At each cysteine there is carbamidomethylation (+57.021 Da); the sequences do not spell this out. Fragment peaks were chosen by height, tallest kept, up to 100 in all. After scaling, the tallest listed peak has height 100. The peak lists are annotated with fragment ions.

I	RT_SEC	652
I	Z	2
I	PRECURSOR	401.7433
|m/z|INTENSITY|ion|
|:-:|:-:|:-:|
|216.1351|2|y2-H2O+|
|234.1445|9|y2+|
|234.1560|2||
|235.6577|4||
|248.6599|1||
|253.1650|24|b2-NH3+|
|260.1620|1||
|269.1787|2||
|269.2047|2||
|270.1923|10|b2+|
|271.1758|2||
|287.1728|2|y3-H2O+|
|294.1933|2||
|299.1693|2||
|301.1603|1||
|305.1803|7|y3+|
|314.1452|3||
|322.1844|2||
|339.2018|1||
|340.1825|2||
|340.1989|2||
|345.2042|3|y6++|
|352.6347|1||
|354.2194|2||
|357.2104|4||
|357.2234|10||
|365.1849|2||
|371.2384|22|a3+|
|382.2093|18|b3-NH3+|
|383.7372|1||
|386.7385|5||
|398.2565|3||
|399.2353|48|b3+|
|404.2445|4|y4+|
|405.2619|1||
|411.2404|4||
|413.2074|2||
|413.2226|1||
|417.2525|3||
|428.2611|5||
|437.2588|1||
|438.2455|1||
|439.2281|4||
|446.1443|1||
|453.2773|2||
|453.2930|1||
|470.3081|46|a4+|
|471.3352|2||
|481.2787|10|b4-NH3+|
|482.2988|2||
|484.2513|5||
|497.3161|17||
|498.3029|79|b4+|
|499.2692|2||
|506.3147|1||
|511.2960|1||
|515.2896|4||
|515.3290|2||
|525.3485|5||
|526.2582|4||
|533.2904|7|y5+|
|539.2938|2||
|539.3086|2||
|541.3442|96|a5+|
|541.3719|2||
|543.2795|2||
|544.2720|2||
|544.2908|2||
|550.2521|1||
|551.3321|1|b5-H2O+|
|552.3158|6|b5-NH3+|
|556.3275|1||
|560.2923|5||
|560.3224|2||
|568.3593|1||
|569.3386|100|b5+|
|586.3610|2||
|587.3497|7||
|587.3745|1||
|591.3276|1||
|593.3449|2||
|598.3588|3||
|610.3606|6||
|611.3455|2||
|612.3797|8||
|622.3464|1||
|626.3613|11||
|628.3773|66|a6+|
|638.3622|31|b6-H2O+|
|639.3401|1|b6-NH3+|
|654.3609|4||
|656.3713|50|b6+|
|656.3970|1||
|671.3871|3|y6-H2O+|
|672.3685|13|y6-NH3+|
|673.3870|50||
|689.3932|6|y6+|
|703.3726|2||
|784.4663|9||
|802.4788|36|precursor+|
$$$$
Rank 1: IREVASK, probability 99%
Modified residues: none | Chemical formula: C34H63N11O11 | Calculated mass: 801.4709 Da | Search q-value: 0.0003 | Organism: Caulobacter vibrioides | Cleavage: one end was not made by the enzyme

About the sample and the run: The sample was obtained from Caulobacter vibrioides NA1000. Sample conditions: strain: NA1000; material: whole cells. Protease: trypsin. Instrument used: timsTOF Pro.